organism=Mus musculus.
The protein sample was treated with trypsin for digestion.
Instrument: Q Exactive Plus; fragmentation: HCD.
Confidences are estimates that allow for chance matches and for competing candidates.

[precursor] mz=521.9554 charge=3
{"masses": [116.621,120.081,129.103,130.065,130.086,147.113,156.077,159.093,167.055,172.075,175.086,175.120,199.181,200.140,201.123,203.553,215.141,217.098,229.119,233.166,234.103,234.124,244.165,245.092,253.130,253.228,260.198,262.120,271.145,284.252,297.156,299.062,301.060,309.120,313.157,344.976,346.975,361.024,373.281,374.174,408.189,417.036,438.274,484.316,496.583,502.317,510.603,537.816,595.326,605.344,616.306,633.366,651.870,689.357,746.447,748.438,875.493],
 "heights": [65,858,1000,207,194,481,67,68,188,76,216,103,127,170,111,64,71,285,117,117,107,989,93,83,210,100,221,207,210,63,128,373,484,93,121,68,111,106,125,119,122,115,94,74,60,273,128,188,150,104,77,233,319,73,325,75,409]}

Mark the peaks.
120.081	imm F
129.103	y1-H2O
130.086	y1-NH3
147.113	y1
200.140	int. AK
201.123	int. LD-CO
229.119	int. LD
234.124	a2
245.092	b2-NH3
260.198	y2
262.120	b2
373.281	y3
374.174	int. ELM
484.316	y4-H2O
502.317	y4
537.816	y9++
595.326	y10++
633.366	y5
651.870	y11++
689.357	b6
746.447	y6
875.493	y7

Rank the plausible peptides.
NFLDAKELMELLK (99%)

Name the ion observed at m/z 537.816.
The peak at m/z 537.816 belongs to y9++, i.e. the last 9 residues (AKELMELLK), charge 2+.